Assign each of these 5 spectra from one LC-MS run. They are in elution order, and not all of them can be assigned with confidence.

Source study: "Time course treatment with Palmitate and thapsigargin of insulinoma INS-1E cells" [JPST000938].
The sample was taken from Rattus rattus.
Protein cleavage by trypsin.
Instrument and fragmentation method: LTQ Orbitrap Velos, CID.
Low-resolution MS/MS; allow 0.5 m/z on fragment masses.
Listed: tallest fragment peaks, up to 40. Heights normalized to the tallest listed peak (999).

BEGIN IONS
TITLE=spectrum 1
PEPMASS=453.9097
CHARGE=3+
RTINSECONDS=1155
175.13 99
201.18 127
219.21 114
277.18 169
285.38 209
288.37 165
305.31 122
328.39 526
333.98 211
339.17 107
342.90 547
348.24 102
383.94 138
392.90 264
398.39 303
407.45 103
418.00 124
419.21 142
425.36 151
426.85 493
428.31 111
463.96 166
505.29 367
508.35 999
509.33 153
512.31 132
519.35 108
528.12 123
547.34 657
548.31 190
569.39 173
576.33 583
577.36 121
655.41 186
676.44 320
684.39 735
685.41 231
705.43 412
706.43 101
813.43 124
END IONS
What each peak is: y1 (175.13), y2 (288.37), y3 (425.36), y4 (512.31), y5 (569.39), y5++ (285.38), y6 (684.39), y6++ (342.90), y7 (813.43), y7++ (407.45), y8++ (463.96), b2 (547.34), b3 (676.44), a2 (519.35), b2 13C (548.31), y6 13C (685.41)
Top candidate: [+304.2054]-ELEN[+0.9840]GSHIR (99%)
Mods: an iTRAQ 8-plex tag on the N-terminus and deamidation on N4
Backbone bonds with an ion: 8 of 8

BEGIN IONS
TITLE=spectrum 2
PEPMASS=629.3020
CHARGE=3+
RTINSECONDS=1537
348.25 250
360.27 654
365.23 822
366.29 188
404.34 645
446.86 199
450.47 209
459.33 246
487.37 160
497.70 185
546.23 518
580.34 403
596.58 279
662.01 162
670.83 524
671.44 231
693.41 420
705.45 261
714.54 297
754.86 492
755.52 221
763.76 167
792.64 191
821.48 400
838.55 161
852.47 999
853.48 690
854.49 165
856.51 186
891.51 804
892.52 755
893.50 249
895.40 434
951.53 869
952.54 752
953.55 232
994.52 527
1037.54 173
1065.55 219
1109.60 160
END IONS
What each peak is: y3 (360.27), y4 (459.33), y5 (546.23), y6 (693.41), y7 (821.48), y8++ (446.86), b2 (580.34), b4 (838.55), b5 (895.40), b6 (994.52), b7 (1065.55), b9++ (670.83), b10++ (714.54), b11++ (763.76), b12++ (792.64), b13++ (856.51), y9-H2O++ (487.37), b9-H2O++ (662.01), b10-H2O++ (705.45), b11-H2O++ (754.86)
Top candidate: [+304.2054]-GW[+31.9898]EEGVAQM[+15.9949]SVGQR (85%)
Mods: an iTRAQ 8-plex tag on the N-terminus, dioxidation on W2 and oxidation on M9
Backbone bonds with an ion: 11 of 13

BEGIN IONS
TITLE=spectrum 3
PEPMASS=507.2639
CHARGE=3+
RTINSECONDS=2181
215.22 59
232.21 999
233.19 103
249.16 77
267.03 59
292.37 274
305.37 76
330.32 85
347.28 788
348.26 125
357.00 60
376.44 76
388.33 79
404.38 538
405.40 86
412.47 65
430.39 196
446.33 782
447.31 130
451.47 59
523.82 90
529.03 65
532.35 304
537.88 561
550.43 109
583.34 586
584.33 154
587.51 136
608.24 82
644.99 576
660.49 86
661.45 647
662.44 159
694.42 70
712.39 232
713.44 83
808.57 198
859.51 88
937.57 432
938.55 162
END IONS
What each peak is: y2 (232.21), y3 (347.28), y4 (446.33), y5 (583.34), y5++ (292.37), y6 (712.39), y6++ (357.00), y7 (859.51), y7++ (430.39), b1 (404.38), b2 (532.35), b3 (661.45), b4 (808.57), b5 (937.57), b6++ (537.88), b7++ (587.51), b8++ (644.99), y2-NH3 (215.22), y6-H2O (694.42), b6-H2O++ (529.03), a1 (376.44), y8+++ or y3-NH3 (330.32), b1 13C (405.40), y4 13C (447.31), y5 13C (584.33), b3 13C (662.44), y6 13C (713.44), b5 13C (938.55)
Top candidate: [+304.2054]-VQEFEHVN[+0.9840]GR (99%)
Mods: an iTRAQ 8-plex tag on the N-terminus and deamidation on N8
Backbone bonds with an ion: 8 of 9

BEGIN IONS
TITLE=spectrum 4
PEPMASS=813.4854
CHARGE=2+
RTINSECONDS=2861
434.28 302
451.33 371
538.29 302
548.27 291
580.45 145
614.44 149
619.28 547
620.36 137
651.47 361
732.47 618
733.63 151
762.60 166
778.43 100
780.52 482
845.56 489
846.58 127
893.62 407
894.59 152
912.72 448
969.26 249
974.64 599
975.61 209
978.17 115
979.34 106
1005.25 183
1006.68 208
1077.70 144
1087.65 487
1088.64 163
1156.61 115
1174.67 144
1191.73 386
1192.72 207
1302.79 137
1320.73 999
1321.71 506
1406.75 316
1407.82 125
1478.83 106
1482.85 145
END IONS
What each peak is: y1 (451.33), y2 (538.29), y3 (651.47), y4 (780.52), y5 (893.62), y6 (1006.68), y7 (1077.70), y8 (1191.73), b1 (434.28), b2 (548.27), b3 (619.28), b4 (732.47), b5 (845.56), b6 (974.64), b7 (1087.65), b8 (1174.67), b8-H2O (1156.61), b3 13C (620.36), b4 13C (733.63), b5 13C (846.58), y5 13C (894.59), b6 13C (975.61), b7 13C (1088.64), y8 13C (1192.72)
Top candidate: [+304.2054]-ENALLELSK[+304.2054] picked at isotope +1 (90%)
Mods: an iTRAQ 8-plex tag on the N-terminus and an iTRAQ 8-plex tag on K9
Backbone bonds with an ion: 8 of 8

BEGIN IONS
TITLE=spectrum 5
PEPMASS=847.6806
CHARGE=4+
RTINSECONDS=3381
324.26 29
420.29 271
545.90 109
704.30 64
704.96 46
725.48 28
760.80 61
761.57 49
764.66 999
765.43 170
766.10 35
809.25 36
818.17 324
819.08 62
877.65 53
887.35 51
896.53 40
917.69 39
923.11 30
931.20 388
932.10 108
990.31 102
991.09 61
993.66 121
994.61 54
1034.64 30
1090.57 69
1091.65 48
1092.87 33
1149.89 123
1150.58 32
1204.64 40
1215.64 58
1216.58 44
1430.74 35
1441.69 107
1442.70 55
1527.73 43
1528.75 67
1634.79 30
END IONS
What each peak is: y7 (896.53), y8 (993.66), y9 (1090.57), y9++ (545.90), y11 (1204.64), y13 (1430.74), y14 (1527.73), y14++ (764.66), y16++ (877.65), y26+++ (990.31), b1 (420.29), b5 (887.35), b6 (1034.64), b11 (1634.79), b11++ (818.17), b13++ (931.20), b18++ (1149.89), y5-NH3 (725.48), y8 13C (994.61), y9 13C (1091.65)
Top candidate: [+304.2054]-DPVRDFPFELNPEPPEGGPPGPW[+31.9898]VLHR (35%)